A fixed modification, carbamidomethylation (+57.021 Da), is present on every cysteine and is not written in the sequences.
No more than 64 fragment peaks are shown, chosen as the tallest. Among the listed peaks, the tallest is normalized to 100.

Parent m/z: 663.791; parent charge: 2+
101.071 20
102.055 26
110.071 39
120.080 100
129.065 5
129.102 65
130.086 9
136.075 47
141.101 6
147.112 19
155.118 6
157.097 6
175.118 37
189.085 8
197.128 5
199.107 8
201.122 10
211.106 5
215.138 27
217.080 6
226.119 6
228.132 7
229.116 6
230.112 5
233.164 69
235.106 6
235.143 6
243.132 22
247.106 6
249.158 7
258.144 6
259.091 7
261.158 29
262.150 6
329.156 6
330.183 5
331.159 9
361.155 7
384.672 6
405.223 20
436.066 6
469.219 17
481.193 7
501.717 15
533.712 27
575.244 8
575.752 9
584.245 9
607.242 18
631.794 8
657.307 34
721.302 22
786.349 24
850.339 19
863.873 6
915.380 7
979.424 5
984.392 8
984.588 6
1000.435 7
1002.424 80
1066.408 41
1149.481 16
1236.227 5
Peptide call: IFSEEHDM(+15.99)FR, probability 0.99
Chemical formula: C58H83N15O19S
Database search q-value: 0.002
Measured neutral mass: 1325.567 Da
Residues the ladder does not order: S3-E4, M8-F9
Fragment matches: imm(F) at 120.080 | y8-CH4SO at 1002.424 | a2 at 233.164 | y8 at 1066.408 | imm(H) at 110.071 | y1 at 175.118 | y5-CH4SO at 657.307 | b2 at 261.158 | y8^2 at 533.712 | imm(E) at 102.055 | y6-CH4SO at 786.349 | y5 at 721.302 | y3-CH4SO at 405.223 | y6 at 850.339 | y9^2 at 607.242 | y3 at 469.219 | y9-CH4SO at 1149.481 | y9-CH4SO^2+i at 575.752 | y4 at 584.245 | y9-CH4SO^2 at 575.244 | int(SE-CO) at 189.085 | y7-H2O^2 at 481.193 | int(EE) at 259.091 | y5^2 at 361.155 | int(FS) at 235.106 | y5-CH4SO^2 at 329.156 | int(SE) at 217.080 | b3-H2O at 330.183

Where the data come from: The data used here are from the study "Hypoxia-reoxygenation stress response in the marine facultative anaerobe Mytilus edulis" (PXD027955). The origin of the sample is Mytilus edulis. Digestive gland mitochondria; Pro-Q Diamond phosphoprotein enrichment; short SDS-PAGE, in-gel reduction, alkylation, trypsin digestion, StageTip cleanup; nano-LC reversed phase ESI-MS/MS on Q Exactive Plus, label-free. Experimental condition: material: digestive gland mitochondria; extract: phosphoprotein enrichment; treatment: normoxic control. Digestion of the proteins employed trypsin.